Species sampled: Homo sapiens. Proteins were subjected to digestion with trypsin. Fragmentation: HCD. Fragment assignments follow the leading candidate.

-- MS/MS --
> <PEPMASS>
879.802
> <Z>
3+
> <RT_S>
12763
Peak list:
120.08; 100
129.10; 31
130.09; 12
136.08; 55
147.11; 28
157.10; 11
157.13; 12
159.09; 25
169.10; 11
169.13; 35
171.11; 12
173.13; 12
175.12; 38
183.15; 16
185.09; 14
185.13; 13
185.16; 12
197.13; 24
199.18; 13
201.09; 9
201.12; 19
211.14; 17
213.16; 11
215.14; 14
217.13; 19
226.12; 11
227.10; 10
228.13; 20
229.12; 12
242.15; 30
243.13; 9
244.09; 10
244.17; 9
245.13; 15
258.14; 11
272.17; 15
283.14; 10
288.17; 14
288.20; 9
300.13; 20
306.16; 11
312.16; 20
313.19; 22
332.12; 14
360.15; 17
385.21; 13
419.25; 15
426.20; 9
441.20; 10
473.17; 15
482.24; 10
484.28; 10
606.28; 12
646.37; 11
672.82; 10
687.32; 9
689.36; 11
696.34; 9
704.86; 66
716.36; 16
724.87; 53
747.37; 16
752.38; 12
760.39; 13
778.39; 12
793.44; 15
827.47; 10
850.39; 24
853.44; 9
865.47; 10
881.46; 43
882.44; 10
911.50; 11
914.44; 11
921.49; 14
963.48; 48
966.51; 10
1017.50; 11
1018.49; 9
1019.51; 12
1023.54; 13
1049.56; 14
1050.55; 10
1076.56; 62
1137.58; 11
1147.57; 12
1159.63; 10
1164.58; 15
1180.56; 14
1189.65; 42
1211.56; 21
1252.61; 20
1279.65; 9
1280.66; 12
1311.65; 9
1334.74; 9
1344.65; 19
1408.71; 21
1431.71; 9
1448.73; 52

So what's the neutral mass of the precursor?
2636.384 Da, found by subtracting 1.00728 from the m/z and multiplying the difference by 3.

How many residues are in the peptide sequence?
Residues: 24.

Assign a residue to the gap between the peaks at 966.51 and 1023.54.
Gap 57.03: glycine (G), residue mass 57.02.

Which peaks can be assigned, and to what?
y1 +K at 147.11 | y6 at 752.38 | y7 +L at 865.47 | y8 +T at 966.51 | y9 +G at 1023.54 | y10 +N at 1137.58 | y11 +D at 1252.61 | y13 +PV at 1448.73 | y13(2+) at 724.87 | b7 at 687.32 | b8 +Y at 850.39 | b9 +L at 963.48 | b9(2+) at 482.24 | b10 +L at 1076.56 | b11 +I at 1189.65 | y1-H2O at 129.10 | y1-NH3 at 130.09 | y2-H2O at 258.14 | y13-NH3 at 1431.71 | y13-NH3(2+) at 716.36 | b2-NH3 at 169.10 | internal-PVD at 312.16 | internal-PVDN at 426.20 | imm. F at 120.08 | imm. Y at 136.08

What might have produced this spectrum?
KGTDGVEYLLIPVDNGTLTDFLEK (90%)

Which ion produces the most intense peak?
m/z: 120.08 | Ion: imm. F | Description: the immonium ion of phenylalanine